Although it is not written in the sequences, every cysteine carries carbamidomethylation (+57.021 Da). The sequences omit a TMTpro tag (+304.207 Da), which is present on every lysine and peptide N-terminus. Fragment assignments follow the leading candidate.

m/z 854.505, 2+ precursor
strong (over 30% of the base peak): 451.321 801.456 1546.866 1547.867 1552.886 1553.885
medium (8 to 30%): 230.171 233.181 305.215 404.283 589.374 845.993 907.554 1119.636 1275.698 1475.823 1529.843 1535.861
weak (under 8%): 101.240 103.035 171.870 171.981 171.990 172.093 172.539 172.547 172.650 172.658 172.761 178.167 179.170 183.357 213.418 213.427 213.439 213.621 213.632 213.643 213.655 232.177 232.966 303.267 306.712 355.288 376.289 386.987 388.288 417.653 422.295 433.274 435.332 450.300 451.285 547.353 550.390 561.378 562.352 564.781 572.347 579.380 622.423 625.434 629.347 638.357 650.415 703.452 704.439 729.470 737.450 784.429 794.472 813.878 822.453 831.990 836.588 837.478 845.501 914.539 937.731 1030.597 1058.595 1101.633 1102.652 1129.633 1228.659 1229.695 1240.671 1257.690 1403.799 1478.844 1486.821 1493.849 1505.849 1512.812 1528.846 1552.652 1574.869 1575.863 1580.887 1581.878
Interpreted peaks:
451.321: y1
579.380: y2
650.415: y3
737.450: y4
794.472: y5
907.554: y6
1119.636: y8
433.274: b1
589.374: b2
801.456: b4
914.539: b5
1058.595: b7
1129.633: b8
1257.690: b9
629.347: b9 2+
562.352: y2-NH3
1101.633: y8-H2O
572.347: b2-NH3
784.429: b4-NH3
1240.671: b9-NH3
561.378: a2
1030.597: a7
1229.695: a9
845.501: parent-H2O 2+
845.993: parent-NH3 2+
305.215: tag ion
Candidates:
1. QRPDLGSAQK | secure
Mods: only the fixed ones
Theoretical neutral mass: 1706.9925 Da
Intensity explained: 28%
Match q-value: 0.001
From protein: DNA replication licensing factor MCM4 (MCM4, P33991)
Organism: Homo sapiens

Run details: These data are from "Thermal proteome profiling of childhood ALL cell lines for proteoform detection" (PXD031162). Source organism: Homo sapiens. Proteins were cut into peptides with trypsin. Instrument: Q Exactive HF; fragmentation: HCD.